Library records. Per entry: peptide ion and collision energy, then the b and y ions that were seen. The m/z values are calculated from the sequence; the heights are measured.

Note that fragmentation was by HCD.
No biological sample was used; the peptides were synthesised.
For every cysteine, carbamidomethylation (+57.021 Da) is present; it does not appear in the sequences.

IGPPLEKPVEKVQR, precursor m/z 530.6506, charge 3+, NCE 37
(171.113,0.090) "b2"
(175.119,0.190) "y1"
(265.674,0.030) "y4(2+)"
(268.166,0.020) "b3"
(303.178,0.050) "y2"
(365.218,0.030) "b4"
(402.246,0.110) "y3"
(428.256,0.140) "y7(2+)"
(492.303,0.130) "y8(2+)"
(530.805,0.090) "b10(2+)"
(556.825,0.110) "y9(2+)"
(613.367,0.150) "y10(2+)"
(659.383,0.150) "y5"
(661.893,0.850) "y11(2+)"
(710.420,0.140) "y12(2+)"
(738.930,0.180) "y13(2+)"
(758.452,0.060) "y6"
(855.505,1.000) "y7"
(983.600,0.190) "y8"
(1112.642,0.160) "y9"
(1225.726,0.040) "y10"
(1322.779,0.120) "y11"

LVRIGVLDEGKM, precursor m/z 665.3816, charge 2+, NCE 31
(150.058,0.250) "y1"
(213.160,0.120) "b2"
(278.153,0.360) "y2"
(335.175,0.440) "y3"
(369.261,0.190) "b3"
(433.777,0.060) "b8(2+)"
(464.217,0.430) "y4"
(481.255,0.070) "y9(2+)"
(482.345,0.110) "b4"
(498.298,0.030) "b9(2+)"
(539.366,0.070) "b5"
(559.305,0.050) "y10(2+)"
(579.244,0.120) "y5"
(590.856,0.240) "b11(2+)"
(638.435,0.340) "b6"
(692.328,0.080) "y6"
(751.519,0.370) "b7"
(848.418,0.040) "y8"
(866.546,1.000) "b8"
(961.502,0.100) "y9"
(995.588,0.760) "b9"
(1052.610,0.980) "b10"
(1180.705,0.040) "b11"

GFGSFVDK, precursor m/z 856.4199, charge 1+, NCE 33
(147.113,0.430) "y1"
(205.097,0.420) "b2"
(262.140,0.900) "y2"
(349.151,0.520) "b4"
(361.208,1.000) "y3"
(496.219,0.320) "b5"
(508.277,0.500) "y4"
(595.309,0.450) "y5"
(652.330,0.440) "y6"
(710.314,0.120) "b7"

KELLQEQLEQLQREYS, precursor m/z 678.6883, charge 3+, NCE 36
(106.050,0.610) "y1"
(258.145,0.268) "b2"
(269.113,0.415) "y2"
(306.689,0.098) "b5(2+)"
(398.203,0.049) "y6(2+)"
(435.240,0.171) "b7(2+)"
(462.233,0.098) "y7(2+)"
(484.313,0.659) "b4"
(491.782,0.073) "b8(2+)"
(554.257,0.610) "y4"
(556.303,0.073) "b9(2+)"
(612.372,0.537) "b5"
(620.333,0.098) "b10(2+)"
(682.315,1.000) "y5"
(741.414,0.512) "b6"
(795.400,0.879) "y6"
(818.954,0.220) "b13(2+)"
(869.473,0.903) "b7"
(883.476,0.415) "b14(2+)"
(923.458,0.781) "y7"
(982.557,0.293) "b8"
(1052.501,0.464) "y8"
(1111.599,0.195) "b9"
(1165.585,0.146) "y9"
(1239.658,0.073) "b10"

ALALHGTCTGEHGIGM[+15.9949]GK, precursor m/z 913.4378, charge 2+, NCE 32
(185.128,0.300) "b2"
(256.166,1.000) "b3"
(369.250,0.114) "b4"
(408.191,0.314) "y4"
(506.309,0.443) "b5"
(563.330,0.157) "b6"
(578.297,0.386) "y6"
(653.304,0.171) "b13(2+)"
(664.378,0.114) "b7"
(709.846,0.086) "b14(2+)"
(715.356,0.157) "y7"
(729.317,0.529) "y14(2+)"
(738.357,0.100) "b15(2+)"
(785.859,0.071) "y15(2+)"
(811.874,0.071) "b16(2+)"
(821.377,0.100) "y16(2+)"
(1111.520,0.186) "b11"
(1248.579,0.157) "b12"
(1263.546,0.086) "y12"
(1305.600,0.129) "b13"
(1320.567,0.500) "y13"
(1418.685,0.157) "b14"
(1457.626,0.129) "y14"